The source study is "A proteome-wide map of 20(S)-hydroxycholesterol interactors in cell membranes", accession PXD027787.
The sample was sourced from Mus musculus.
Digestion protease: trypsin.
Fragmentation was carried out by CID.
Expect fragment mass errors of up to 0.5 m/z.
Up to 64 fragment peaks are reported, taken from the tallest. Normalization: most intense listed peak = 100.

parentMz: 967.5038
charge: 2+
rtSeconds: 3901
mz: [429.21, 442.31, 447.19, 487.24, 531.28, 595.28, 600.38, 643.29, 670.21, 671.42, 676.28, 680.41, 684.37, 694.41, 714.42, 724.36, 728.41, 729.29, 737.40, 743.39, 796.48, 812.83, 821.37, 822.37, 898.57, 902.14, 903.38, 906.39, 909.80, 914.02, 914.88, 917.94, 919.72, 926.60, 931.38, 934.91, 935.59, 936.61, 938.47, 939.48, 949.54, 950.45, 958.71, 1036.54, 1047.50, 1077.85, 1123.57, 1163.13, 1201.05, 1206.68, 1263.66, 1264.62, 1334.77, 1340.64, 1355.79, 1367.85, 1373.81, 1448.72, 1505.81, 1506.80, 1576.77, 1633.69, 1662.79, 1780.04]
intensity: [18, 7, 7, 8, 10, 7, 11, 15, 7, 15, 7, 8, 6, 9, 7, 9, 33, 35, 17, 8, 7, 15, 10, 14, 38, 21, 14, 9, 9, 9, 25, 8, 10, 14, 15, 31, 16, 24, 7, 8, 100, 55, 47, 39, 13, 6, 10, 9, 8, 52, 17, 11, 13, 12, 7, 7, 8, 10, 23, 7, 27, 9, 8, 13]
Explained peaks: 487.24 -> y5 | 714.42 -> y7 | 898.57 -> y9 | 1206.68 -> y12 | 1263.66 -> y13 | 1334.77 -> y14 | 1448.72 -> y16 | 1505.81 -> y17 | 1576.77 -> y18 | 429.21 -> b2 | 600.38 -> b5 | 671.42 -> b6 | 728.41 -> b7 | 1036.54 -> b10 | 1662.79 -> b17 | 1373.81 -> y15-H2O | 958.71 -> p-H2O(2+) | 1264.62 -> y13+i | 1506.80 -> y17+i
Leading candidate: [+229.1629]-QAGGGAGPPNPSLNGSAPR (99%)
Calculated mass: 1932.9969 Da | Mass error: -2.0 ppm | Backbone bonds with an ion: 10 of 18 | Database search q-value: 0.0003 | Organism: Mus musculus | Precursor neutral mass: 1932.993 Da | Residues whose order the peaks leave open: P8-N10, P11-S12, L13-N14, G15-A17, P18-R19